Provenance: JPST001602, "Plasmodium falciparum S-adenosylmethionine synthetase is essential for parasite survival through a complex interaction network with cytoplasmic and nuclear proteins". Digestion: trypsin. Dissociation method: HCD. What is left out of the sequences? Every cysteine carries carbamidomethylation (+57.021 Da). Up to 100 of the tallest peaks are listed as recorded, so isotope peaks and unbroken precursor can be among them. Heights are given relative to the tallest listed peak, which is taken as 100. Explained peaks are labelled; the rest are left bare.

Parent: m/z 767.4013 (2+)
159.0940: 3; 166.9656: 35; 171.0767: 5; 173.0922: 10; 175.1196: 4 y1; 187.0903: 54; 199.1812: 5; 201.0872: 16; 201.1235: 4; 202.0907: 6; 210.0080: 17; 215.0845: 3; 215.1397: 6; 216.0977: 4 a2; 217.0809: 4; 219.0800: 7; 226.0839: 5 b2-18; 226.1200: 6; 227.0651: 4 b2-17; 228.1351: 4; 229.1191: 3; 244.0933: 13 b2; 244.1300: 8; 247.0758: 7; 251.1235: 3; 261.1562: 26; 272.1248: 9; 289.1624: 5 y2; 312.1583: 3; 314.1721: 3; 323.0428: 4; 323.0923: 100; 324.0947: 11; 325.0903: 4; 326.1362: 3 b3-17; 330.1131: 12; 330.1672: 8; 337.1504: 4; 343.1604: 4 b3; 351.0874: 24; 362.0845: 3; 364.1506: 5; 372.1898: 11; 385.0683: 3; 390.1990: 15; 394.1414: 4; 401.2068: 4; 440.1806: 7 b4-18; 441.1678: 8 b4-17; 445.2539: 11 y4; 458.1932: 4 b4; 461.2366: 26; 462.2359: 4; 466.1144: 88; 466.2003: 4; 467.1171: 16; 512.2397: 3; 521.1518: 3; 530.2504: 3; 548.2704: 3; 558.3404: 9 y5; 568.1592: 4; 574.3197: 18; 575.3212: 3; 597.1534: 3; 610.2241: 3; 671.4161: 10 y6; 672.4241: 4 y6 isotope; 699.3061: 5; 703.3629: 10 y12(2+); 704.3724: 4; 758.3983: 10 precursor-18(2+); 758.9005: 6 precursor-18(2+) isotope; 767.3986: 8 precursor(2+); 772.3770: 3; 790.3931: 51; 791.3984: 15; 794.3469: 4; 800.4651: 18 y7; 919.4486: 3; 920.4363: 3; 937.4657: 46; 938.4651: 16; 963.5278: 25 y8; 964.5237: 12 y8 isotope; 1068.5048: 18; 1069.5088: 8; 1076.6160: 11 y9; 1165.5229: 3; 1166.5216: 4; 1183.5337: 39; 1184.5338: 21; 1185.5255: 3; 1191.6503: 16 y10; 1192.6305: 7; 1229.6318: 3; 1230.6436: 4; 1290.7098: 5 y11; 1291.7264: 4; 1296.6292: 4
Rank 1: QDVDLYEILGVNR - secure, 99%
Share of listed intensity explained: 19%; Bonds covered: 11 of 12; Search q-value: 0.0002; Neutral mass: 1532.788 Da; Order not fixed by the main ion series: G10-V11